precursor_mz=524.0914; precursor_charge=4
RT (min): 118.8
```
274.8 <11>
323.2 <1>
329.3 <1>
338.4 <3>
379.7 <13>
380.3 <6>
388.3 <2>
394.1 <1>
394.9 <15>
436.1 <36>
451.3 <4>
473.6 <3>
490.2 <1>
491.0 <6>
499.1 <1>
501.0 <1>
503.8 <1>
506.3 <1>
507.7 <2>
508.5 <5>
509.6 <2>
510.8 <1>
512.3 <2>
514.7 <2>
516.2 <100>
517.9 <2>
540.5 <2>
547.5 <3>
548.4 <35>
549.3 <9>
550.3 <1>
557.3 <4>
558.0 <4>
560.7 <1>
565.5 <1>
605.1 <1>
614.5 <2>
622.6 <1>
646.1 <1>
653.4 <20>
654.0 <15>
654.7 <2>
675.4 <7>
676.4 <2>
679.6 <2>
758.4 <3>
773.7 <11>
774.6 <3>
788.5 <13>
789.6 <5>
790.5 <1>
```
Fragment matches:
451.3,y1
274.8,y2++
491.0,y3++
653.4,y6++
436.1,y6+++
675.4,b4
788.5,b5
394.9,b5++
557.3,b8++
773.7,b9++
548.4,y2 or a3
676.4,b4 M+1
789.6,b5 M+1
Interpretation: (+304.21)-LASVLPEVK(+304.21)PK(+304.21)
Posterior probability: 99%
Not ruled out: nothing close
Modifications: a TMTpro tag on the N-terminus, a TMTpro tag on K9 and a TMTpro tag on K11
Calculated mass: 2092.3441 Da
Share of listed intensity explained: 45%
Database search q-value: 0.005
Taxon: Homo sapiens
Measured neutral mass: 2092.336 Da
Order not shown by the fragments: L1-V4, P6-V8

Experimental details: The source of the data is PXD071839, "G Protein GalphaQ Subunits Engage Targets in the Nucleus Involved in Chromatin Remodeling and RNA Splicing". Organism: Homo sapiens. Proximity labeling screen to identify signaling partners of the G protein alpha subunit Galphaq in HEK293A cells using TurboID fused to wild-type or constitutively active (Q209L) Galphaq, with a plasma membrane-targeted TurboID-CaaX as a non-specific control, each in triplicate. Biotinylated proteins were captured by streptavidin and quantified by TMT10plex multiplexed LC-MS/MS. The sample: strain: HEK293A; material: cells; extract: streptavidin pulldown of biotinylated proteins; multiplexed conditions: Galphaq(Q209L)-TurboID, Galphaq(wild type)-TurboID, TurboID-CaaX control. Digestion: trypsin. Fragment spectra were generated by CID and measured on Orbitrap Fusion. Expect fragment mass errors of up to 0.5 m/z.